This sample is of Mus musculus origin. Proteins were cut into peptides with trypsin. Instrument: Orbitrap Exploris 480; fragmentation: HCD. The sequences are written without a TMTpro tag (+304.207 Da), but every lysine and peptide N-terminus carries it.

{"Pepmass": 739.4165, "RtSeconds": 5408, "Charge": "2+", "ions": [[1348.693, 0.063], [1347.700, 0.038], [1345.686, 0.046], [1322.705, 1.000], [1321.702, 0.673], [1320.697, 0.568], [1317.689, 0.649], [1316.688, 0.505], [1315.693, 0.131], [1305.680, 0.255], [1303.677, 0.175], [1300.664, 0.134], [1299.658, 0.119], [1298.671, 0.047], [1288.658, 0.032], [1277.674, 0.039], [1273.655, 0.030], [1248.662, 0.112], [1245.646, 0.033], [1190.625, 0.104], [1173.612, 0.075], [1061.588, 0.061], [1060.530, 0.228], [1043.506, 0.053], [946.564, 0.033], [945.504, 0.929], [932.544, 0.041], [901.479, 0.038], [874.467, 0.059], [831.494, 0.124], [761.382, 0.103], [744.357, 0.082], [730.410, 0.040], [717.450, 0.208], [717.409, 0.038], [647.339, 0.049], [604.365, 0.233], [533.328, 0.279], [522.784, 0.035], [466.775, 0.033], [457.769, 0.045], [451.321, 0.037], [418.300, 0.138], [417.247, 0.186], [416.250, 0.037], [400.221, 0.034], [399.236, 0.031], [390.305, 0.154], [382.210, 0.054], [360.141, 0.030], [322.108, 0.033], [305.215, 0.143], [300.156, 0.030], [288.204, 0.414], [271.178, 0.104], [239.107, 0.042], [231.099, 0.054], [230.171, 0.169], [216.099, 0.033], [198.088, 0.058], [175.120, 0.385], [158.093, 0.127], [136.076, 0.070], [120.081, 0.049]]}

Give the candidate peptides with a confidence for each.
IDALNTEELR
ID confidence: 0.99
Next best: none

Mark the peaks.
ion	m/z
y1-NH3	158.093
y1	175.120
NT-H2O internal	198.088
NT internal	216.099
TE internal	231.099
y2-NH3	271.178
y2	288.204
DAL internal	300.156
tag ion	305.215
TEE internal	360.141
a1	390.305
y3-H2O	399.236
y3-NH3	400.221
y3	417.247
b1	418.300
b2	533.328
b3	604.365
y5	647.339
b4	717.450
prec-H2O^2	730.410
y6-NH3	744.357
y6	761.382
b5	831.494
y7	874.467
b6	932.544
y8	945.504
y9-NH3	1043.506
y9	1060.530
b7	1061.588
b8	1190.625

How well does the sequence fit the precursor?
A theoretical m/z of 739.4127 puts the error at +5.1 ppm.